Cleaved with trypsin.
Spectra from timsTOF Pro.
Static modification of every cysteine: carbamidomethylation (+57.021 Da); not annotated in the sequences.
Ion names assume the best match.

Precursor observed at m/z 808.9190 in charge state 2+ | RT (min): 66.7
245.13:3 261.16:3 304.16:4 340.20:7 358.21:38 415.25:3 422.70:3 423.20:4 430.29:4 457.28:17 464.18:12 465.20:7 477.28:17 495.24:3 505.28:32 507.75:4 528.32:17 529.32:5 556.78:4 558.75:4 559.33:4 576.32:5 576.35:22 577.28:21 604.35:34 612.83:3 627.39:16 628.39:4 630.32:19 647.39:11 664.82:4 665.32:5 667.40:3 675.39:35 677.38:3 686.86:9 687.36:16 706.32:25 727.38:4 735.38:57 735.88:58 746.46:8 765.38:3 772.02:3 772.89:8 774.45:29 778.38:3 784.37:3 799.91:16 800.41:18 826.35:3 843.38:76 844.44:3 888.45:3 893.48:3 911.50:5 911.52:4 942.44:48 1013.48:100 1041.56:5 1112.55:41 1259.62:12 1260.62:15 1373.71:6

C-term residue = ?
It is arginine (R).

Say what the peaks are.
304.16 = y2 +ER; 577.28 = y4 +IC; 706.32 = y5 +E; 843.38 = y6 +H; 942.44 = y7 +V; 1013.48 = y8 +A; 1112.55 = y9 +V; 556.78 = y9^2; 1259.62 = y10 +F; 630.32 = y10^2; 686.86 = y11^2 +L; 735.38 = y12^2 +P; 245.13 = b2 +FP; 358.21 = b3 +L; 505.28 = b4 +F; 604.35 = b5 +V; 675.39 = b6 +A; 774.45 = b7 +V; 911.52 = b8 +H; 826.35 = y6-NH3; 340.20 = b3-H2O; 477.28 = a4; 576.35 = a5; 647.39 = a6; 746.46 = a7; 799.91 = prec-H2O^2; 261.16 = internal LF; 457.28 = internal PLFV; 528.32 = internal PLFVA; 735.88 = y12^2 M+1; 800.41 = prec-H2O^2 M+1; 1260.62 = y10 M+1

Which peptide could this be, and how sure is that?
FPLFVAVHEICER (confident, 99%)

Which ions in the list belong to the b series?
b2, b3, b4, b5, b6, b7 and b8.

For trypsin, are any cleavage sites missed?
Missed cleavages: none.

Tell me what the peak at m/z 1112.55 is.
The annotation at m/z 1112.55 is y9, which stands for the last 9 residues (VAVHEICER), charge 1+.